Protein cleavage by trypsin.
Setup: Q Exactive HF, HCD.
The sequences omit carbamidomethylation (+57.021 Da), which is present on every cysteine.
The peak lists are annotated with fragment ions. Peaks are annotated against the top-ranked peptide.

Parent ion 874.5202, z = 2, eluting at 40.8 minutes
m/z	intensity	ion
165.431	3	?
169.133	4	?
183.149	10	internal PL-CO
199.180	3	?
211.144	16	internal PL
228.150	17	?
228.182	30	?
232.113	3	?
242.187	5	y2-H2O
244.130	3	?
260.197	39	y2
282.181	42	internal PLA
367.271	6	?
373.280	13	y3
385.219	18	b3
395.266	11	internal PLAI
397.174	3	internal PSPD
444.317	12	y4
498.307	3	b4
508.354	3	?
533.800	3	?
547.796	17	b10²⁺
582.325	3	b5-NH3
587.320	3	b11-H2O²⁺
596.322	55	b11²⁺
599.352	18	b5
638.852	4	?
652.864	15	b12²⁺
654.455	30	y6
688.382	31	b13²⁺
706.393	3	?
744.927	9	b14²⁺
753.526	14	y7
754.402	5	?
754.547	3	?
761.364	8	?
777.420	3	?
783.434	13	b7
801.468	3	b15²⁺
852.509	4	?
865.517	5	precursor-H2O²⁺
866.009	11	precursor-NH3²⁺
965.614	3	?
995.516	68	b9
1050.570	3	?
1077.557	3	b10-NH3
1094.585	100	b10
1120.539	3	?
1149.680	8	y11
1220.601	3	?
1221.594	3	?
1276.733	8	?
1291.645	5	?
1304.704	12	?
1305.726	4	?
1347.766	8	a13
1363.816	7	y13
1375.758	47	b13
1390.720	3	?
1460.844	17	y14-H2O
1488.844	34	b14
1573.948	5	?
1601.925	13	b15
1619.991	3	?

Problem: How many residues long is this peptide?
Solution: Its length is 16 residues.

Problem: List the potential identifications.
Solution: RLDLTPSPDVPLAILK
Estimated confidence: very high, 99%

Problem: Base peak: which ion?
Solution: Peak m/z 1094.585 -> b10: the first 10 residues (RLDLTPSPDV), charge 1+.

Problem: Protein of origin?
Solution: Legumain (LGMN, F6QSX9), residues 312 to 327.

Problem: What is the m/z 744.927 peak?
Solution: The signal at m/z 744.927 is annotated b14²⁺: the first 14 residues (RLDLTPSPDVPLAI), charge 2+.

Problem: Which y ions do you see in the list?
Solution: y2, y3, y4, y6, y7, y11 and y13.